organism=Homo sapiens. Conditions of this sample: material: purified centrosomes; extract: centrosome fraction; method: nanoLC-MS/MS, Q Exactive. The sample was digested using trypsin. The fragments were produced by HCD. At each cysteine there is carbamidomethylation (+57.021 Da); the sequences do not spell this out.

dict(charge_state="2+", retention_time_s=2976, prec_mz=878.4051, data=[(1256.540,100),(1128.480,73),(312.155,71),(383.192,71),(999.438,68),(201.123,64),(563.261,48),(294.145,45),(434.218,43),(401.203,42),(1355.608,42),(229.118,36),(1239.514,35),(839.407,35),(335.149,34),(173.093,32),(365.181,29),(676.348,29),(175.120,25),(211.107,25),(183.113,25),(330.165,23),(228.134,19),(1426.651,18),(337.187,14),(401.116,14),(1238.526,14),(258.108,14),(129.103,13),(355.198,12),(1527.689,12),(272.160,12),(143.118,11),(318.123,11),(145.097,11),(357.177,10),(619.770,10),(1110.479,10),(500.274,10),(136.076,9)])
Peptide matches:
- EVTAVQECYLEVCR: 99%
PTMs: only the fixed ones
Formula: C73H118N20O26S2
Calculated monoisotopic mass: 1754.7968 Da
Mass error: -0.6 ppm
Bond coverage: 12 of 13
From protein: Centrosomal protein of 152 kDa (CEP152, O94986)
Position in protein: 725-738
Protein's organism: Homo sapiens
Order not shown by the fragments: E1-V2
Peaks accounted for: y9 (1256.540); y8 (1128.480); b3-H2O (312.155); b4-H2O (383.192); y7 (999.438); a2 (201.123); y4 (563.261); y3 (434.218); b4 (401.203); y10 (1355.608); b2 (229.118); y9-NH3 (1239.514); y6 (839.407); y2 (335.149); int. TA (173.093); y5 (676.348); y1 (175.120); b2-H2O (211.107); b3 (330.165); int. VQ (228.134); y11 (1426.651); y9-H2O (1238.526); int. QE (258.108); y12 (1527.689); int. VTA (272.160); y2-NH3 (318.123); int. TA-CO (145.097); int. VQE (357.177); y9-H2O++ (619.770); y8-H2O (1110.479); b5 (500.274); Y immonium (136.076)